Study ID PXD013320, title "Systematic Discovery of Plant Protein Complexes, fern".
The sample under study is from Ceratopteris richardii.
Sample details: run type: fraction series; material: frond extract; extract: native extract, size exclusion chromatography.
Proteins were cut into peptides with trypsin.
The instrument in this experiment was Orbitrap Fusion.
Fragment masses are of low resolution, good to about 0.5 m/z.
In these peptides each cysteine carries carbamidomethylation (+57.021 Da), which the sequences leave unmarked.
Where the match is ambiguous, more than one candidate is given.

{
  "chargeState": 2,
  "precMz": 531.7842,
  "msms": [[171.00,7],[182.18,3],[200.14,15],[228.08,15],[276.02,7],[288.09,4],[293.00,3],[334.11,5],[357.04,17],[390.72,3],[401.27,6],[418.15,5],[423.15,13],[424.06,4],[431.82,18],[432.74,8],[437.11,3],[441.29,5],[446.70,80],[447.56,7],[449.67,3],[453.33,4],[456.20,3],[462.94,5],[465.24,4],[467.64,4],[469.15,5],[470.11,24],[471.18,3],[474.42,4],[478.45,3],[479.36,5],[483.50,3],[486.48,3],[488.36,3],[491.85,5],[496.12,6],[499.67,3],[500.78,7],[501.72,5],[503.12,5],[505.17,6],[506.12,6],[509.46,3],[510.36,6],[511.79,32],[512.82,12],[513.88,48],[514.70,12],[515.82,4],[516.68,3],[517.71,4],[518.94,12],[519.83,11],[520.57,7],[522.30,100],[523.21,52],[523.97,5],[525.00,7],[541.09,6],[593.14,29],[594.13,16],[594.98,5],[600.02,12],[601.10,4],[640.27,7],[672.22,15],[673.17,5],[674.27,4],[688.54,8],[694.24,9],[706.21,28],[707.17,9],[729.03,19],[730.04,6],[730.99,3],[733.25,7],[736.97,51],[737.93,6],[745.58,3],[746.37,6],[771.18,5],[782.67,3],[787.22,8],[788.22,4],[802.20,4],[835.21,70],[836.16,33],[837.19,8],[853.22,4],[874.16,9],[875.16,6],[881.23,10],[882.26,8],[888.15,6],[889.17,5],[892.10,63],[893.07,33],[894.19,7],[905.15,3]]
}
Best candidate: NIEIAVM[+15.9949]TR
Match probability: 0.99
Modified residues: oxidation on M7 | Molecular formula: C44H79N13O15S | Calculated monoisotopic mass: 1061.5539 Da | Share of listed intensity explained: 32% | Backbone bonds with an ion: 6 of 8 | From protein: Proteasome subunit alpha type (KP509_01G018100, A0A8T2VEI1)
Fragment assignments: y2 276.02, y3 423.15, y4 522.30, y5 593.14, y6 706.21, y7 835.21, b2 228.08, b3 357.04, b4 470.11, b5 541.09, b6 640.27, b7 787.22, a2 200.14, y3 13C 424.06, b4 13C 471.18, y6 13C 707.17, b7 13C 788.22, y7 13C 836.16